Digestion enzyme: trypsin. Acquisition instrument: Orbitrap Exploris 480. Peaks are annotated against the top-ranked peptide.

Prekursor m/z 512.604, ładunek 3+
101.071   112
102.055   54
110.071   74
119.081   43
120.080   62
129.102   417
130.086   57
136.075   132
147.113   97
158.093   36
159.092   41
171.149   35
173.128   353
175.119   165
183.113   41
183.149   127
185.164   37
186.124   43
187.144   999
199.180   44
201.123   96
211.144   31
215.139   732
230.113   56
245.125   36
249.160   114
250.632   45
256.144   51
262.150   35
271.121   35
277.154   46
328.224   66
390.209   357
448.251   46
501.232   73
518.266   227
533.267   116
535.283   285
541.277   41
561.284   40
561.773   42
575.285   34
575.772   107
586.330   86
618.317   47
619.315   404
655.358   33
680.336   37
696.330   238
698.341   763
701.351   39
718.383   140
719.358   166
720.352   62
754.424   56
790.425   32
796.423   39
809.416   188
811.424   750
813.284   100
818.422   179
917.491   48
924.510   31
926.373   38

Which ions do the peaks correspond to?
y1 +R (175.119), y2 +S (262.150), y4 +GA (390.209), y5 +Q (518.266), y6 +T (619.315), y7 +V (718.383), b4 (561.284), b6 +TG (719.358), b7 +V (818.422), b8 +V (917.491), y1-NH3 (158.093), y2-NH3 (245.125), y5-H2O^2 (250.632), b6-CH4SO (655.358), b7-CH4SO (754.424), a7 (790.425), imm(Q) (101.071), imm(W) (159.092)

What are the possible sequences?
KM(+15.99)WVTGVVTQGASR
Certainty: very high

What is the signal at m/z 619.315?
The m/z 619.315 peak is y6, meaning the last 6 residues (TQGASR), charge 1+.